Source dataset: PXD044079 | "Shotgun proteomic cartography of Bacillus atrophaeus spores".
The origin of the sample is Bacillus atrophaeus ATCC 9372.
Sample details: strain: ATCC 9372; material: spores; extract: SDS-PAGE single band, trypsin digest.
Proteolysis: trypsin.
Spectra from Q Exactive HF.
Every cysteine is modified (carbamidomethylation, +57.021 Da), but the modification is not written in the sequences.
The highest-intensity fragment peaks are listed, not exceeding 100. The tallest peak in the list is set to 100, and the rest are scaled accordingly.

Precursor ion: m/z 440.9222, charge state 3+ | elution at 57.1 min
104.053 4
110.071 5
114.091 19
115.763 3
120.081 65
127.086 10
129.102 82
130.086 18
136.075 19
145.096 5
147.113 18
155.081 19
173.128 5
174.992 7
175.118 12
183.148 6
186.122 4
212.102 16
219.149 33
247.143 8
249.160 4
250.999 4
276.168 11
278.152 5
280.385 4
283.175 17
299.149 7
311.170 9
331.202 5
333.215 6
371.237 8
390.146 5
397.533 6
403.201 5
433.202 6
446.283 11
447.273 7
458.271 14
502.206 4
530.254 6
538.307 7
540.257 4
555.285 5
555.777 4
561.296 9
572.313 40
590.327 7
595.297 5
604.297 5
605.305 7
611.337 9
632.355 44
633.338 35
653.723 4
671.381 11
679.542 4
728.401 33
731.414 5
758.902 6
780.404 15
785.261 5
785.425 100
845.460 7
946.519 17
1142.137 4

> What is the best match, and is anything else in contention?
VFKTNVGELSVK (prob. 0.99)

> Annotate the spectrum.
m/z 129.10: y1-H2O+
m/z 120.08: Imm-F
m/z 632.36: y6+
m/z 572.31: b5-H2O+
m/z 219.15: a2+
m/z 728.40: b7-H2O+
m/z 147.11: y1+
m/z 130.09: y1-NH3+
m/z 946.52: y9+
m/z 458.27: b4-H2O+
m/z 671.38: b6-H2O+
m/z 611.34: y11++
m/z 247.14: b2+
m/z 590.33: b5+
m/z 845.46: y8+
m/z 333.22: y3+

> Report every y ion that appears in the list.
y1, y3, y6, y8, y9 and y11.

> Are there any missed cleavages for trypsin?
Missed cleavages: 1; C-terminal to K3.

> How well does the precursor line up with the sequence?
m/z (calc) = 440.9222; error = -0.1 ppm.